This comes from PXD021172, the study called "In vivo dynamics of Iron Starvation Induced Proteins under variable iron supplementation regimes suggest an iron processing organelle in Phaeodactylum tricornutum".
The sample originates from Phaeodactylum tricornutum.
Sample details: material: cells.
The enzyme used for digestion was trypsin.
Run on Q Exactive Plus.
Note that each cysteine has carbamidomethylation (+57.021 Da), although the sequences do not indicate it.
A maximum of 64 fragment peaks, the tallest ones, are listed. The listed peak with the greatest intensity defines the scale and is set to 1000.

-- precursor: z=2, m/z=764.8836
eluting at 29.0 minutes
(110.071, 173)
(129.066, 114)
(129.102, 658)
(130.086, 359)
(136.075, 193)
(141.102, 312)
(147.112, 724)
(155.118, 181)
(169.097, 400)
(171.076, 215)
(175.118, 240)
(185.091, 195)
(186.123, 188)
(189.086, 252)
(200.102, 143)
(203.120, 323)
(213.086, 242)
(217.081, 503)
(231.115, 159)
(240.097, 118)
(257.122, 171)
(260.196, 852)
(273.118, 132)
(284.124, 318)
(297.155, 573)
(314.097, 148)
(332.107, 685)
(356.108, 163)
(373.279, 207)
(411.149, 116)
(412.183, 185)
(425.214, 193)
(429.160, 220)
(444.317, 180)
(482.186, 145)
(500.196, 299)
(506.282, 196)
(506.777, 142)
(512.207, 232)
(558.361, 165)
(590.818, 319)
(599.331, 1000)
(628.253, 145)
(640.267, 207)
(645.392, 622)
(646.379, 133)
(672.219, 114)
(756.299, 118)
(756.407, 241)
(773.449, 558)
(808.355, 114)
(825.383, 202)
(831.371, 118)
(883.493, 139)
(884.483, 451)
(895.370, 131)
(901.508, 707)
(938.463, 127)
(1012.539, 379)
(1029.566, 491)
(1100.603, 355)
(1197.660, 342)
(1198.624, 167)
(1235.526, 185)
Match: TDDPAQQQSNAILK (0.99)
Mods: none; Elemental formula: C63H105N19O25; Monoisotopic mass: 1527.7529 Da; Cleavages seen: 12 of 13; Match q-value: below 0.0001; Protein: Membrane insertase YidC/Oxa/ALB C-terminal domain-containing protein (PHATRDRAFT_43657, B7FT10); Protein positions: 286-299; Species: Phaeodactylum tricornutum; Measured neutral mass: 1527.753 Da; Stretches of unproven order: T1-D2
Labelled peaks: y1-18 (129.102), y1-17 (130.086), int PA-28 (141.102), y1 (147.112), int PA (169.097), int DP-28 (185.091), a2 (189.086), int AQ (200.102), int DP (213.086), b2 (217.081), int QQ (257.122), y2 (260.196), int SNA (273.118), int DPA (284.124), int PAQ (297.155), b3-18 (314.097), b3 (332.107), y3 (373.279), b4-18 (411.149), int DPAQ (412.183), int PAQQ (425.214), b4 (429.160), y4 (444.317), b5-18 (482.186), b5 (500.196), y9-18(2+) (506.282), y9-17(2+) (506.777), y5 (558.361), y11-17(2+) (590.818), y11(2+) (599.331), b6 (628.253), y6 (645.392), y7 (773.449), y8-18 (883.493), y8-17 (884.483), y8 (901.508), y9-17 (1012.539), y9 (1029.566), y10 (1100.603), y11 (1197.660)